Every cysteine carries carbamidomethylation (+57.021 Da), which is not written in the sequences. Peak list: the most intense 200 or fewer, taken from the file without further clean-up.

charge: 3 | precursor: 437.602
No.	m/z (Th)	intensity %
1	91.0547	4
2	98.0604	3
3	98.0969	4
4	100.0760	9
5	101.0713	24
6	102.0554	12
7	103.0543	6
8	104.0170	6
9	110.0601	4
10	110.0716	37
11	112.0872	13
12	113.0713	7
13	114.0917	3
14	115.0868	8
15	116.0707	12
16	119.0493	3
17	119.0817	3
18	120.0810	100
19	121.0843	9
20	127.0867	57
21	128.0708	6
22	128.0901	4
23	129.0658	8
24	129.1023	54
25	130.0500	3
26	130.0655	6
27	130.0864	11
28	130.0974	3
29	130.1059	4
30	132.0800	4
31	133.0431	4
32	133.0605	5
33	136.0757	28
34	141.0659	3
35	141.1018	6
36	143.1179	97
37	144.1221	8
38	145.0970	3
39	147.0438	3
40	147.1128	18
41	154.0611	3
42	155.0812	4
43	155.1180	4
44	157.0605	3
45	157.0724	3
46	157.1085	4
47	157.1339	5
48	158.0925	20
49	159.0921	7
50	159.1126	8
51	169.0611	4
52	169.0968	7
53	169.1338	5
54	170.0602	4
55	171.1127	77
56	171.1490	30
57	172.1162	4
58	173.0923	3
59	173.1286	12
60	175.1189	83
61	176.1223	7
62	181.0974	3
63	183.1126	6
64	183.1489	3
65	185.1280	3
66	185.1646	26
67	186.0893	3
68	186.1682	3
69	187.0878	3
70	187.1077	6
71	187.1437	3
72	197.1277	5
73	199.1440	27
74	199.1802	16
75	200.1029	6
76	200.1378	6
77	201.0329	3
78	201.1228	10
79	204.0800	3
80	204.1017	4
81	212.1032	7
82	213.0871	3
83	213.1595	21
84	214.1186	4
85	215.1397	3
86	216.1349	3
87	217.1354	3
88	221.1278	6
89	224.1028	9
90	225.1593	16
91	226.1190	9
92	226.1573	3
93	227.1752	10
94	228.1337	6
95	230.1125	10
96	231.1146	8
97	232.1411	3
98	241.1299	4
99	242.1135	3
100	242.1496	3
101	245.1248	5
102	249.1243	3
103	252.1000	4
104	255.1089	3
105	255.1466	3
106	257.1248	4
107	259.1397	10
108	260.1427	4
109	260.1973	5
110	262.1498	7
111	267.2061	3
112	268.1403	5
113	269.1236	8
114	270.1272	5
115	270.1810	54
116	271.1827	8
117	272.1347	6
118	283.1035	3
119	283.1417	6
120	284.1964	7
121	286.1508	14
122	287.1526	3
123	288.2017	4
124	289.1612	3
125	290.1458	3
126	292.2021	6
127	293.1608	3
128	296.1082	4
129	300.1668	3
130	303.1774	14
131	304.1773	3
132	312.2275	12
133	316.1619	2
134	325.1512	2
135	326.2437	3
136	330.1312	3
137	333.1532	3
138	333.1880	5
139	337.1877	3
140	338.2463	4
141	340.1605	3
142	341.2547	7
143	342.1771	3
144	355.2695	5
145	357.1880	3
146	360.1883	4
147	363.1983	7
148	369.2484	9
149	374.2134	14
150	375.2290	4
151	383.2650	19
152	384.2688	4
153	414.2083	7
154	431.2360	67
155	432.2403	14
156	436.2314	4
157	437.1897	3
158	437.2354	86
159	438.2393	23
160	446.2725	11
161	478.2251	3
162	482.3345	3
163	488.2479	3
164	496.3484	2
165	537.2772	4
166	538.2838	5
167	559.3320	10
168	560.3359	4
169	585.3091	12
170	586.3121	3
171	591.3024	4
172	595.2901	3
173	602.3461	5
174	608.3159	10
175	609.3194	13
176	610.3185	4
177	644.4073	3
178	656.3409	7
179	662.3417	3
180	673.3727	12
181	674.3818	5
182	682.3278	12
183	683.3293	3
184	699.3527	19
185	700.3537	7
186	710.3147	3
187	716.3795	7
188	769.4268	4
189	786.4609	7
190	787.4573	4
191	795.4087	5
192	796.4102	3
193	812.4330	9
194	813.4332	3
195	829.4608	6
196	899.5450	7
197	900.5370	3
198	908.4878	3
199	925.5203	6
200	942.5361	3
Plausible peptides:
  VAVVLLNK(carb)GAQR (90%)
PTMs: carbamylation on K8 | Formula: C57H103N19O16 | Calculated mass: 1309.7830 Da | Neutral mass: 1309.784 Da
Peak assignments: 175.12 (y1); 303.18 (y2); 374.21 (y3); 431.24 (y4); 716.38 (y6); 829.46 (y7); 171.11 (b2); 270.18 (b3); 369.25 (b4); 482.33 (b5); 157.11 (y1-H2O); 158.09 (y1-NH3); 286.15 (y2-NH3); 357.19 (y3-NH3); 414.21 (y4-NH3); 585.31 (y5-NH3); 293.16 (y5-NH3^2+); 699.35 (y6-NH3); 812.43 (y7-NH3); 925.52 (y8-NH3); 143.12 (a2); 341.25 (a4); 257.12 (internal GAQ); 300.17 (internal K(carb)GA); 312.23 (internal VVL); 326.24 (internal VLL); 383.27 (internal AVVL); 101.07 (imm. Q); 112.09 (imm. R-NH3); 144.12 (a2 isotope); 172.12 (b2 isotope); 176.12 (y1 isotope); 271.18 (b3 isotope); 287.15 (y2-NH3 isotope); 384.27 (internal AVVL isotope); 432.24 (y4 isotope); 586.31 (y5-NH3 isotope); 700.35 (y6-NH3 isotope); 813.43 (y7-NH3 isotope)

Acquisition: Enzyme: trypsin. Tandem mass spectra were obtained by HCD.